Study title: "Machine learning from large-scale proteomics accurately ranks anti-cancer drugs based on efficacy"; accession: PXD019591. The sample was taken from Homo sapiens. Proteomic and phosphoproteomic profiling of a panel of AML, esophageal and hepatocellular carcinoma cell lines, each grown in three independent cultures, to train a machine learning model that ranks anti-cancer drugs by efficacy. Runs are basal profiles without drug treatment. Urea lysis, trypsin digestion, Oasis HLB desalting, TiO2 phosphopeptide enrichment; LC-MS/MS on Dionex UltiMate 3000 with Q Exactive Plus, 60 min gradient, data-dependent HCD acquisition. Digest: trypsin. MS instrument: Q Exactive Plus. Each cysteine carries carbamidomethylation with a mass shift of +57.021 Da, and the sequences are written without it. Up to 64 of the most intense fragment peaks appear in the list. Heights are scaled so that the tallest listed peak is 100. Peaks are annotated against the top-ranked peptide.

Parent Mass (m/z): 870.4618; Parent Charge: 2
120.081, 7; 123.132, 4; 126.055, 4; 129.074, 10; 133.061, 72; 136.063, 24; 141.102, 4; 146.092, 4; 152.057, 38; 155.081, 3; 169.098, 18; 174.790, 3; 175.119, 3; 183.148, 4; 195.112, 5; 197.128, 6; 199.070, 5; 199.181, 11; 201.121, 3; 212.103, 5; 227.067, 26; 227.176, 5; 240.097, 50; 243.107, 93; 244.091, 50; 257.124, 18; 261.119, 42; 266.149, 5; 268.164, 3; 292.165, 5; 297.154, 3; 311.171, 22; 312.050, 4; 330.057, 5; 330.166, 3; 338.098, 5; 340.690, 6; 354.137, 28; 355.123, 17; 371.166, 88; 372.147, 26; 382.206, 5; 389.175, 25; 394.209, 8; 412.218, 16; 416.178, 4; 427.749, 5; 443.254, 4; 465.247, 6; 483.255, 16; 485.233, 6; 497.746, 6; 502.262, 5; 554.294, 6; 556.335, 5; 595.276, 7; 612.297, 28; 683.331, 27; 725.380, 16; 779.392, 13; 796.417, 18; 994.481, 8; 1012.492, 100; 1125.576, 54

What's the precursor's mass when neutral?
First m/z − 1.00728, then × 2: 1738.909 Da.

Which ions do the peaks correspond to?
133.061 [y1], 141.102 [a2], 169.098 [b2], 197.128 [int(PV)], 199.181 [int(LL-CO)], 227.176 [int(LL)], 243.107 [y2-H2O], 244.091 [y2-NH3], 257.124 [int(QQ)], 261.119 [y2], 268.164 [b3], 311.171 [int(PVN)], 330.166 [int(LTD)], 371.166 [y3-H2O], 372.147 [y3-NH3], 382.206 [b4], 389.175 [y3], 412.218 [int(PVNT)], 416.178 [int(NTAE)], 465.247 [b5-H2O], 483.255 [b5], 485.233 [y4-NH3], 502.262 [y4], 554.294 [b6], 612.297 [int(PVNTAE)], 683.331 [b7], 779.392 [b8-NH3], 796.417 [b8], 994.481 [b10-H2O], 1012.492 [b10], 1125.576 [b11]

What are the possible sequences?
APVNTAELTDLLIQQN [99%]

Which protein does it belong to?
BRCA2 and CDKN1A-interacting protein (BCCIP, Q9P287), residues 85 to 100.

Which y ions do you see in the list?
y1, y2, y3 and y4.

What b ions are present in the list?
b2, b3, b4, b5, b6, b7, b8, b10 and b11.

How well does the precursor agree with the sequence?
A theoretical m/z of 870.4623 puts the error at -0.6 ppm.